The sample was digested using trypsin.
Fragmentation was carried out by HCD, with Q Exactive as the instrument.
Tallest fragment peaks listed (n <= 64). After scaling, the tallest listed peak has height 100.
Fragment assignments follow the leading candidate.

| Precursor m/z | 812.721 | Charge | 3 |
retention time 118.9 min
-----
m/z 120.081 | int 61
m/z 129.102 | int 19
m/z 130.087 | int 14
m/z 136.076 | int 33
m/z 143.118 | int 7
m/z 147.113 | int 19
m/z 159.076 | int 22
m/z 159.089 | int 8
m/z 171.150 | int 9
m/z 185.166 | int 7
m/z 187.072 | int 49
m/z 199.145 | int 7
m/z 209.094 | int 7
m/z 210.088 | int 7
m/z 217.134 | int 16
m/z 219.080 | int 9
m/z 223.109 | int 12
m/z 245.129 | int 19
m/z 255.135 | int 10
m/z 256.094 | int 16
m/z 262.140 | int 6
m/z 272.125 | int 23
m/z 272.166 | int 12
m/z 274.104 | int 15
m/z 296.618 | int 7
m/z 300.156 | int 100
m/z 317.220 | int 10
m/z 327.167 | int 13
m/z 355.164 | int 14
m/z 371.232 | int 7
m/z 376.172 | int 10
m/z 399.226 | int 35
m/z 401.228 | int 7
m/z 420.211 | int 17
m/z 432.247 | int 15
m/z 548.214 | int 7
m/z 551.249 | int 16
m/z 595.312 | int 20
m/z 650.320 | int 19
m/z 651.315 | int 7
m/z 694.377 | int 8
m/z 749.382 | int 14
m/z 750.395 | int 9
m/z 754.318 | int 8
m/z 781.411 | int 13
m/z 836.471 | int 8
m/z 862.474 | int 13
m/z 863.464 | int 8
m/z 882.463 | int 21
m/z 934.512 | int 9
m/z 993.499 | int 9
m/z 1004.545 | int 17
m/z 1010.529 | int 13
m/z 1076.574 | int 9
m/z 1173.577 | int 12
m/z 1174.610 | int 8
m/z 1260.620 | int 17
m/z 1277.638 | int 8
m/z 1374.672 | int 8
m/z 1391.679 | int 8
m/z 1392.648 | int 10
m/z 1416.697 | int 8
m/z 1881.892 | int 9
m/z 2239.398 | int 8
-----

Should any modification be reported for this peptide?
No modifications to list.

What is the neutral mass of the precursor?
2435.141 Da. Working: subtract the proton mass 1.00728 from the m/z, then multiply by 3.

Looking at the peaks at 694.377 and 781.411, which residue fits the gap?
The interval measures 87.034 and matches serine (S), residue mass 87.032.

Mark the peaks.
mz,ion
147.113,y1 +K
317.220,y3 +AV
432.247,y4 +D
595.312,y5 +Y
694.377,y6 +V
781.411,y7 +S
882.463,y8 +T
1010.529,y9 +Q
1173.577,y10 +Y
1260.620,y11 +S
187.072,b2 +DA
300.156,b3 +L
399.226,b4 +V
129.102,y1-H2O
130.087,y1-NH3
993.499,y9-NH3
159.076,a2
272.166,a3
371.232,a4
171.150,internal VV-CO
199.145,internal VV
217.134,internal PF-CO
219.080,internal MS
245.129,internal PF
272.125,internal VGD
376.172,internal MPF
120.081,imm. F
136.076,imm. Y

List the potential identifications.
DALVVGDMPFMSYQTSVYDAVK [99%]

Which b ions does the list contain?
b2, b3 and b4.